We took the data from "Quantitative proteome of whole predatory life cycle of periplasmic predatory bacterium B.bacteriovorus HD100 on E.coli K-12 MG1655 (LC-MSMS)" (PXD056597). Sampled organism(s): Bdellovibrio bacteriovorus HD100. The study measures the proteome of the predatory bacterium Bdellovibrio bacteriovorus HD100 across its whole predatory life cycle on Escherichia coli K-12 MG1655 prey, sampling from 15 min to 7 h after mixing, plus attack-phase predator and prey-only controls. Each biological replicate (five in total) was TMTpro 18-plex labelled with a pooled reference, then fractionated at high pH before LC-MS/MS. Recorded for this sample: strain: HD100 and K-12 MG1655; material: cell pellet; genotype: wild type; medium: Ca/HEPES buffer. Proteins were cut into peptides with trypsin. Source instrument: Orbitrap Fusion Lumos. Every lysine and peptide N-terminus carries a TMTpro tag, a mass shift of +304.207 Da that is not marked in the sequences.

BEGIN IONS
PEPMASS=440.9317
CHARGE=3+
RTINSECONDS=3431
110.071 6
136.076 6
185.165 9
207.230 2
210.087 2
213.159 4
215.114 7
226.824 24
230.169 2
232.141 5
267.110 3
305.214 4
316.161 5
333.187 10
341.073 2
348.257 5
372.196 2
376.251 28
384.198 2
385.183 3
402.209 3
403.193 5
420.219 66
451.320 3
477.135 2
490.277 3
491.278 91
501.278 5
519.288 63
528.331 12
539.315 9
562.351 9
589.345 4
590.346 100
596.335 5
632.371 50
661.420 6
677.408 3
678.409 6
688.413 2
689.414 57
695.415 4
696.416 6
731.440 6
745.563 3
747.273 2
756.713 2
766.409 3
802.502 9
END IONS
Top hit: ADVVLVSTGR, firm, 99%
PTMs: only the fixed ones
Chemical formula: C51[13C]7H102N14[15N]2O18
Precursor error: -0.1 ppm
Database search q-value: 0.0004
Protein match: Dihydrolipoyl dehydrogenase (lpdA, Q6MJP0)
Residues: 267-276
Measured neutral mass: 1319.773 Da
Matched peaks: b3+ at 590.346 | b2+ at 491.278 | y4+ at 420.219 | y5+ at 519.288 | b4+ at 689.414 | y6+ at 632.371 | b1+ at 376.251 | y3+ at 333.187 | internal VL-CO at 185.165 | a3+ at 562.351 | b5+ at 802.502 | y2-NH3+ at 215.114 | y7+ at 731.440 | a4+ at 661.420 | y3-NH3+ at 316.161 | y4-NH3+ at 403.193 | y5-H2O+ at 501.278 | y2+ at 232.141 | a1+ at 348.257 | internal VL at 213.159 | cleaved tag at 305.214 | y4-H2O+ at 402.209